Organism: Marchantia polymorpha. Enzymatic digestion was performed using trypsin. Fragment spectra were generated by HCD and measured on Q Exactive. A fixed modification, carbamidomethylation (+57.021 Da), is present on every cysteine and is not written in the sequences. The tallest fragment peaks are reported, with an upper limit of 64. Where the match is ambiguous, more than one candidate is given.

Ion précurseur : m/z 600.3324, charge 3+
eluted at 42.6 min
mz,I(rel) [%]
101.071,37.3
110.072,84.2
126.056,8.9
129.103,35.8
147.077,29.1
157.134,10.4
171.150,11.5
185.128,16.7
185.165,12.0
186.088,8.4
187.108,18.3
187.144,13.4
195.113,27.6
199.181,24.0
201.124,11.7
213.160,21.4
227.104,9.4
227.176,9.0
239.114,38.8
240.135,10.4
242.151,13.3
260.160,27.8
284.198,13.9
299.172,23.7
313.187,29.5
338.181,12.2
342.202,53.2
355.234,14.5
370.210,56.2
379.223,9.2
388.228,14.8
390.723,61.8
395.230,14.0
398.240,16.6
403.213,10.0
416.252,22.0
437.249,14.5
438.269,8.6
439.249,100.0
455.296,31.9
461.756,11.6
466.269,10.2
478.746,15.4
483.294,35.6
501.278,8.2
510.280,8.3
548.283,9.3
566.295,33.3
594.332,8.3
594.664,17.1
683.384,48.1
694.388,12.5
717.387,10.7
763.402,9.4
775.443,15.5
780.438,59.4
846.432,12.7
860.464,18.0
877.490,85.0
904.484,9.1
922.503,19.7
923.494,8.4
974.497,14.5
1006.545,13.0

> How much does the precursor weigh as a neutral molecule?
First m/z − 1.00728, then × 3: 1797.975 Da.

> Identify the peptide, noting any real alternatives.
HTVVEKVEPPPVRPTN
Certainty: 0.99
Alternatives: -

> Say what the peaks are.
y8^2 439.249, y8 877.490, immonium H 110.072, y7^2 390.723, y7 780.438, y6 683.384, b2 239.114, b5 566.295, int. PP 195.113, b8 922.503, y8-NH3 860.464, p-H2O^3+i 594.664, b7-H2O 775.443, b7-H2O^2 388.228, b4 437.249, b6 694.388, b3 338.181, int. TV 201.124, b8^2 461.756, int. EP 227.104, b5-H2O 548.283, b8-H2O 904.484, p-H2O^3 594.332, b9^2 510.280, b9-H2O^2 501.278

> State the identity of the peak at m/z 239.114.
The annotation at m/z 239.114 is b2, which stands for the first 2 residues (HT), charge 1+.

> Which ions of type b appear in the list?
b2, b3, b4, b5, b6, b8 and b9.

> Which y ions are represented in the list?
y6, y7 and y8.

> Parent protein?
Protein SCAR (AXG93_3943s1200, A0A176WCT8), residues 1512 to 1527; the same sequence is also encoded elsewhere (other genes: 1).